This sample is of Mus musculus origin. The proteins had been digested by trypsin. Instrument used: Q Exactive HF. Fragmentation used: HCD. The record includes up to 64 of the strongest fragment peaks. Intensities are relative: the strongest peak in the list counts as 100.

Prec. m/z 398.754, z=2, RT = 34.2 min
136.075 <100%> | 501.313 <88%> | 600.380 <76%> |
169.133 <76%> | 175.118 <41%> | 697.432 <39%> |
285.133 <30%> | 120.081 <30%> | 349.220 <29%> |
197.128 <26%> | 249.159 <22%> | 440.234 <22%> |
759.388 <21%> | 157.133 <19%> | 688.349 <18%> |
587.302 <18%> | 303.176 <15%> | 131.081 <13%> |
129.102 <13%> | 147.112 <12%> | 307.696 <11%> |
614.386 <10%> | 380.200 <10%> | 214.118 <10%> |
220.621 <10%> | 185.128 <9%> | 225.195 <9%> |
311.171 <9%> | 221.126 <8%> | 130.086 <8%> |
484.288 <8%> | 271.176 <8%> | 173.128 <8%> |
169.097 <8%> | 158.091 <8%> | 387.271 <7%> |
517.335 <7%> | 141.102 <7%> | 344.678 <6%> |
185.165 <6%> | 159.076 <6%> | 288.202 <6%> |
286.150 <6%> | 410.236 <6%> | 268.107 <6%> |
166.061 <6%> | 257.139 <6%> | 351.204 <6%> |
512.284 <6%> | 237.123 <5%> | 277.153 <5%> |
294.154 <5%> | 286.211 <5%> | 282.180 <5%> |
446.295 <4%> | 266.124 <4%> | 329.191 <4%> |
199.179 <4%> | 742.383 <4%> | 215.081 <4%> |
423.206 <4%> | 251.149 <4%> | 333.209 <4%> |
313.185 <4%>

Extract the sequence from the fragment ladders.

For precursor m/z 398.754 and charge 2+: neutral mass 795.493 Da.

y ladder (C-terminus first), start = water + proton (19.018):
y1 175.118: +156.100 = R
y2 288.202: +113.084 = L/I
y3 387.271: +99.069 = V
y4 501.313: +114.042 = N
y5 600.380: +99.067 = V
y6 697.432: +97.052 = P
Beyond the last y ion, up to the whole peptide (MH+): 99.07 = V

The b ladder begins at 1.007 (a proton) and is read from the N-terminus:
b2 197.128: +196.121 = maybe P + V; order not shown
b4 410.236: +213.108 = maybe G + R, or N + V; order not shown
Subtract the last b ion from the whole peptide (MH+, less water): 368.25 = a gap, left open

Peptide matched to the spectrum: VPVNVLR, computed mass 795.497 Da. Note that the steps do not separate L from I.

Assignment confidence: 0.99
Fragment assignments:
m/z 158.091: y1-NH3+
m/z 169.133: a2+
m/z 175.118: y1+
m/z 197.128: b2+
m/z 214.118: int VN
m/z 271.176: y2-NH3+
m/z 288.202: y2+
m/z 311.171: int PVN
m/z 313.185: int VNV
m/z 349.220: y6++
m/z 387.271: y3+
m/z 410.236: b4+
m/z 484.288: y4-NH3+
m/z 501.313: y4+
m/z 600.380: y5+
m/z 697.432: y6+
Apparently also in the isolation window: GTYLATFHQR [z=3] - b2+ 159.076, y2+ 303.176, y3+ 440.234, y4+ 587.302, y5+ 688.349, y6+ 759.388